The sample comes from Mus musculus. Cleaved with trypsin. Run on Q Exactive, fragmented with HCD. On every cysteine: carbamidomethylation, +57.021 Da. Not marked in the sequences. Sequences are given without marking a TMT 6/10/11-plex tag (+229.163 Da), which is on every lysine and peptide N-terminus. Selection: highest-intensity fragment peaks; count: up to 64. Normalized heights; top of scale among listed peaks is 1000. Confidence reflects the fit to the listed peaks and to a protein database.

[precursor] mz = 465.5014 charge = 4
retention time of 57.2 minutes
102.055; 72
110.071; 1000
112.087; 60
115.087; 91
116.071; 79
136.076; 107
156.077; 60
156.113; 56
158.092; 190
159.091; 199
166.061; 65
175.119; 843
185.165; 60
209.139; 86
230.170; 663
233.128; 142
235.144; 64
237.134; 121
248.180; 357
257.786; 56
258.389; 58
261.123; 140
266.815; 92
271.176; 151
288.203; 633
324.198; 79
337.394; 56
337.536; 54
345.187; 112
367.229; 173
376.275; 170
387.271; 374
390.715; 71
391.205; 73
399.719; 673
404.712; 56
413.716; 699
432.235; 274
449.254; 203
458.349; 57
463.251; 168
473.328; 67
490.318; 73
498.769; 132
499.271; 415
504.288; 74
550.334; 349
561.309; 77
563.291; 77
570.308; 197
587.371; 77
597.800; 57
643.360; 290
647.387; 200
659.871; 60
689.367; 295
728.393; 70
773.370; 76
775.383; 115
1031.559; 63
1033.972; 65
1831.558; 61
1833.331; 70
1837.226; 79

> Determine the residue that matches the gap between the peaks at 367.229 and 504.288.
The two peaks differ by 137.059; this matches histidine (H), residue mass 137.059.

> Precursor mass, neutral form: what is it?
Mass (neutral) 1857.976 Da, computed as (m/z − 1.00728) × 4.

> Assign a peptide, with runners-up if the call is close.
HHGQHVAESPYVLR
Confidence: 99%

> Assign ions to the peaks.
102.055 → Imm-E
110.071 → Imm-H
112.087 → Imm-R-NH3
136.076 → Imm-Y
158.092 → y1-NH3
175.119 → y1
209.139 → internal HV-CO
230.170 → whole tag
233.128 → internal PY-CO
237.134 → internal HV
261.123 → internal PY
271.176 → y2-NH3
288.203 → y2
324.198 → y5(2+)
345.187 → b4(2+)
367.229 → b1
387.271 → y3
404.712 → b5-H2O(2+)
413.716 → b5(2+)
432.235 → y7(2+)
463.251 → b6(2+)
498.769 → b7(2+)
504.288 → b2
550.334 → y4
561.309 → b3
563.291 → b8(2+)
597.800 → b9-H2O(2+)
647.387 → y5
689.367 → b4

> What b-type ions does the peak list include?
b1, b2, b3, b4, b5, b6, b7 and b8.

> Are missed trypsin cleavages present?
No, none.

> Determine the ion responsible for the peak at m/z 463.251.
The ion observed at m/z 463.251 is b6(2+). It represents the first 6 residues (HHGQHV), charge 2+.